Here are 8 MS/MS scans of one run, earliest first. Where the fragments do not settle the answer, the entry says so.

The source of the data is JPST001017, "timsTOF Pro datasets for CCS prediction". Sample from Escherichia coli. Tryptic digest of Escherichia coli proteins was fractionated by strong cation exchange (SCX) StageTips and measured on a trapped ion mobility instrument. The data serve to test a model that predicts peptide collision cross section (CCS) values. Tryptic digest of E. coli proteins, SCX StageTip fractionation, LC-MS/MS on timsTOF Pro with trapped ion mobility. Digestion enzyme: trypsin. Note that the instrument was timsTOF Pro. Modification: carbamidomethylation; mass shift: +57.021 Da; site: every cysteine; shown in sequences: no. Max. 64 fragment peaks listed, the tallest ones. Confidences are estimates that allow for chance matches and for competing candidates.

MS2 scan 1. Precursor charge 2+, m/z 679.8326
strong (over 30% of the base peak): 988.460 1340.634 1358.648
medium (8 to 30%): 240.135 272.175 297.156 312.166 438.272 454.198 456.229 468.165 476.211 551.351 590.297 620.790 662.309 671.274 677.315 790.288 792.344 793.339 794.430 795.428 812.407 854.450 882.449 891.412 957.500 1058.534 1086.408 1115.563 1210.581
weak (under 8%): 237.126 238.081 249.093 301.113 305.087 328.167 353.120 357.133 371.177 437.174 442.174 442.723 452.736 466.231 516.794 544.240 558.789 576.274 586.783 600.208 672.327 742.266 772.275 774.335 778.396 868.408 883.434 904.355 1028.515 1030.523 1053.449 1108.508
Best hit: ENGTYNEIYKK (fairly high, 90%)
Precursor error: -0.6 ppm
Cleavages seen: 6 of 10
Protein's organism: Escherichia coli
Fragment annotation: 1358.648 -> prec | 957.500 -> y7 | 1115.563 -> y9 | 794.430 -> y6 | 438.272 -> y3 | 551.351 -> y4 | 790.288 -> b7-H2O | 1058.534 -> y8 | 904.355 -> b8-NH3 | 301.113 -> b3

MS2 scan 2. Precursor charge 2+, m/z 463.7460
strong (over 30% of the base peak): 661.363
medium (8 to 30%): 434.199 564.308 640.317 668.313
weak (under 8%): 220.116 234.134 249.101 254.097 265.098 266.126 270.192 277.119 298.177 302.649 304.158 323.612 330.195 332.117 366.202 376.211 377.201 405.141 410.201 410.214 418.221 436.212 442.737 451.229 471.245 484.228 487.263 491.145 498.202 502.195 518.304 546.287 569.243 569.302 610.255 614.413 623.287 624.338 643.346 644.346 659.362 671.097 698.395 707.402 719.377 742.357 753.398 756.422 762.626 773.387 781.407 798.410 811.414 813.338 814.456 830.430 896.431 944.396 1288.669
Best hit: QHPIFER (high, 99%)
Precursor error: +0.5 ppm
Cleavages seen: 5 of 6
Protein's organism: Escherichia coli
Fragment annotation: 661.363 -> y5 | 434.199 -> y3-NH3 | 564.308 -> y4 | 644.346 -> y5-NH3 | 781.407 -> y6-NH3 | 249.101 -> b2-NH3 | 451.229 -> y3 | 643.346 -> y5-H2O | 304.158 -> y2 | 798.410 -> y6 | 266.126 -> b2

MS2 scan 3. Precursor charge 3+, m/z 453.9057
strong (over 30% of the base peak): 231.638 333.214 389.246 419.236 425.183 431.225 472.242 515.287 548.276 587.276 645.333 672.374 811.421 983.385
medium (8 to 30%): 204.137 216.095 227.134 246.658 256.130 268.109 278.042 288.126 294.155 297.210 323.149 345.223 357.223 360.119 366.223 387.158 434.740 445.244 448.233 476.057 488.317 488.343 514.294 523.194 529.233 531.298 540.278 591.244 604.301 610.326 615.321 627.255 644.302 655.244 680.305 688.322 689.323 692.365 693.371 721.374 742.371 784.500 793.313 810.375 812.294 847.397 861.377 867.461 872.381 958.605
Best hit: TQGNWGEVVLTR (low, 60%)
Fragment annotation: 389.246 -> y3 | 488.317 -> y4 | 448.233 -> prec-NH3³⁺ | 872.381 -> b8 | 627.255 -> b6-NH3

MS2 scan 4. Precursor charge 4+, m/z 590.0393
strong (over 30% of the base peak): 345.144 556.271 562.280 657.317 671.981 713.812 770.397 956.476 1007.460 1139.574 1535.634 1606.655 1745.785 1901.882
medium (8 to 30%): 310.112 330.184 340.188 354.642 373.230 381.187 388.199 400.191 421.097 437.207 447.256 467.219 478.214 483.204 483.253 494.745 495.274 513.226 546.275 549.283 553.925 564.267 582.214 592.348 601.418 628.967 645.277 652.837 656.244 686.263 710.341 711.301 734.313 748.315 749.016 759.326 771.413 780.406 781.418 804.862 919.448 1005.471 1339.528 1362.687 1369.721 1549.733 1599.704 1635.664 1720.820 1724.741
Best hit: IDVQGVSCHGSAPERGDNAIFK (low, 60%)
Fragment annotation: 1901.882 -> y18 | 1745.785 -> y16 | 592.348 -> y5 | 652.837 -> y12²⁺ | 710.341 -> y20³⁺

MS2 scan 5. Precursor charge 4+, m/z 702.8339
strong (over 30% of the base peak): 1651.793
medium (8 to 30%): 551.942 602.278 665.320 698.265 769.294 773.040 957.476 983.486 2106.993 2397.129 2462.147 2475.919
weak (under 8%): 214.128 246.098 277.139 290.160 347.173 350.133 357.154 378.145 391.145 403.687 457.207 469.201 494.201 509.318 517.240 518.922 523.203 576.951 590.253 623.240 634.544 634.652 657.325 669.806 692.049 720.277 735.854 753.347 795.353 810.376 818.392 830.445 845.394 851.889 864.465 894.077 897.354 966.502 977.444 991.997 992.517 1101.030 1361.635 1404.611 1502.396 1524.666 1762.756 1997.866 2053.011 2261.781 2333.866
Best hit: GAFAM[+15.9949]GGM[+15.9949]AAFIPSKDEEHNNQVLNK (fairly high, 90%)
Precursor error: +2.1 ppm
Cleavages seen: 9 of 25
Protein's organism: Escherichia coli
Fragment annotation: 1651.793 -> y14 | 2462.147 -> y22 | 983.486 -> y17-NH3²⁺ | 966.502 -> y8 | 991.997 -> y17²⁺ | 1101.030 -> y19²⁺ | 347.173 -> b4 | 894.077 -> y24³⁺ | 494.201 -> b5 | 518.922 -> y13³⁺ | 897.354 -> b10

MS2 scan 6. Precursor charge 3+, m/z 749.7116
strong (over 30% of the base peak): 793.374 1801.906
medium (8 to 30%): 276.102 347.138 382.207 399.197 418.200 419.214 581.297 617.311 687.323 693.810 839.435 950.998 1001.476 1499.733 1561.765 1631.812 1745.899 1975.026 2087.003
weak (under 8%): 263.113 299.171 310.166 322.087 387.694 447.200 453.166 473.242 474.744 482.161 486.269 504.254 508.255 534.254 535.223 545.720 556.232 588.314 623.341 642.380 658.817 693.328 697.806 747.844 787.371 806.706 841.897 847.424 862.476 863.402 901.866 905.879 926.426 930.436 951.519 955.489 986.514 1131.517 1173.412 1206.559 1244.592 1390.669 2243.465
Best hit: AGM[+15.9949]AVGLAGLFIEAHPDPEHAK (fairly high, 90%)
Precursor error: -1.1 ppm
Cleavages seen: 9 of 21
Protein's organism: Escherichia coli
Fragment annotation: 1801.906 -> y17 | 793.374 -> y7 | 581.297 -> y5 | 276.102 -> b3 | 950.998 -> y18²⁺ | 1631.812 -> y15 | 347.138 -> b4 | 687.323 -> y12-NH3²⁺ | 839.435 -> b10-H2O | 1001.476 -> y9 | 382.207 -> b5-CH4SO | 447.200 -> HPDP internal | 1390.669 -> y12 | 930.436 -> y8 | 986.514 -> y19²⁺ | 299.171 -> GLAG internal

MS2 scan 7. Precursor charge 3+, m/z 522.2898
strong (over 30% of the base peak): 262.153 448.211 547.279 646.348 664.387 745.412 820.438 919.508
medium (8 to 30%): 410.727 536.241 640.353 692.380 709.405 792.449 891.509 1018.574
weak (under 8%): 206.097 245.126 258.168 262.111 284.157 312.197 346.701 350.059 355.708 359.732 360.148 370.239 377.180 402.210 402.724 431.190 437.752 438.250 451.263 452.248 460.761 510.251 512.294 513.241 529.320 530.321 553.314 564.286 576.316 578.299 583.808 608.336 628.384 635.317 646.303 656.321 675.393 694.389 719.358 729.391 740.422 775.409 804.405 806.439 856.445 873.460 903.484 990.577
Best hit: KRPFYQVVVADSR (high, 99%)
Precursor error: -2.9 ppm
Cleavages seen: 8 of 12
Protein's organism: Escherichia coli
Fragment annotation: 547.279 -> y5 | 646.348 -> y6 | 820.438 -> b6 | 664.387 -> a5 | 745.412 -> y7 | 262.153 -> y2 | 448.211 -> y4 | 919.508 -> b7 | 891.509 -> a7 | 692.380 -> b5 | 410.727 -> b6²⁺ | 1018.574 -> b8 | 792.449 -> a6 | 856.445 -> y8-NH3 | 564.286 -> RPFY internal | 377.180 -> y3 | 512.294 -> b4-NH3 | 346.701 -> b5²⁺ | 431.190 -> y4-NH3 | 360.148 -> y3-NH3 | 402.210 -> b6-NH3²⁺ | 873.460 -> y8 | 245.126 -> y2-NH3 | 529.320 -> b4 | 510.251 -> y9-NH3²⁺ | 635.317 -> PFYQV internal | 990.577 -> a8

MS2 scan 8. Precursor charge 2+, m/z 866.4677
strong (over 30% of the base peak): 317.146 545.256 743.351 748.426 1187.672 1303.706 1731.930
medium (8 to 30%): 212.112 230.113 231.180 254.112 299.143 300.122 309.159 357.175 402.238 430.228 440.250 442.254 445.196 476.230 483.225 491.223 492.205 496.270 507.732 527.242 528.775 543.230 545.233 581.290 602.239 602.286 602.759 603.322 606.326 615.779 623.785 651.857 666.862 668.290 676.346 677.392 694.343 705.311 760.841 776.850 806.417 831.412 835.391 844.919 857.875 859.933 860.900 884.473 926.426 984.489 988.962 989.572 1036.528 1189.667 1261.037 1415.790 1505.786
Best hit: STQLDPTQLAIEFLR (fairly high, 90%)
Precursor error: +0.3 ppm
Cleavages seen: 6 of 14
Protein's organism: Escherichia coli
Fragment annotation: 1187.672 -> y10 | 1731.930 -> prec | 317.146 -> b3 | 748.426 -> y6 | 545.256 -> b5 | 743.351 -> b7 | 677.392 -> y5 | 1415.790 -> y12 | 989.572 -> y8 | 527.242 -> b5-H2O | 430.228 -> b4 | 651.857 -> y11²⁺ | 440.250 -> PTQL internal | 300.122 -> b3-NH3 | 357.175 -> QLD internal | 984.489 -> b9